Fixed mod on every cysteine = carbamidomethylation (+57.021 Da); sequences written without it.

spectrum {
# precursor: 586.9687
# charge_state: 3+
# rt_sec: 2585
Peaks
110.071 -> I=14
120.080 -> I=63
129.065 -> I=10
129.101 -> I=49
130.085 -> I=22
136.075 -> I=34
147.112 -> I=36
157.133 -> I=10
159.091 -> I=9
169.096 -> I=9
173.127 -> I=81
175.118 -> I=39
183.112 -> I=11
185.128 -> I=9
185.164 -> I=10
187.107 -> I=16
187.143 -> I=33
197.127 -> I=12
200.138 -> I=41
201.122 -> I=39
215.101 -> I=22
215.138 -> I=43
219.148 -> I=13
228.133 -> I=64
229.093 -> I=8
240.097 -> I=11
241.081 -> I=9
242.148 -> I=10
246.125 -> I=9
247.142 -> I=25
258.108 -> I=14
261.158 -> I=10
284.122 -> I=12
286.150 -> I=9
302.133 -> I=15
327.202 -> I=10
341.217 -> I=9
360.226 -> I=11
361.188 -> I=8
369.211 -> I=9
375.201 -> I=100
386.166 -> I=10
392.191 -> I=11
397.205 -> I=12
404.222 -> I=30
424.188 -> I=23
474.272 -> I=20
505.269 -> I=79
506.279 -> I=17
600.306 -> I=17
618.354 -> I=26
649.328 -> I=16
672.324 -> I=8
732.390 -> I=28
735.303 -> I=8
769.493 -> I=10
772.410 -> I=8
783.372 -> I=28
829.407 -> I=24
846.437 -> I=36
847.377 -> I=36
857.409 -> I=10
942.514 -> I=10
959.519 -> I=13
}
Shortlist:
- VN(+0.98)SLQEQINNLTTQR: 0.98
PTMs: deamidation on N2 | Formula: C72H123N23O28 | Monoisotopic mass: 1757.8908 Da | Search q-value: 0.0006 | Observed mass: 1757.884 Da | Residues whose order the peaks leave open: V1-N2, L4-Q7, T13-Q14
Peaks accounted for:
| m/z | ion |
|---|---|
| 175.118 | y1+ |
| 187.107 | a2+ |
| 215.101 | b2+ |
| 284.122 | b3-H2O+ |
| 286.150 | y2-NH3+ |
| 302.133 | b3+ |
| 386.166 | internal QEQ |
| 397.205 | b4-H2O+ |
| 404.222 | y3+ |
| 505.269 | y4+ |
| 600.306 | y10-NH3++ |
| 618.354 | y5+ |
| 732.390 | y6+ |
| 829.407 | y7-NH3+ |
| 846.437 | y7+ |
| 959.519 | y8+ |

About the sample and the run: Peptides were generated by digestion with trypsin. The instrument in this experiment was Orbitrap Exploris 480; ions were fragmented by HCD.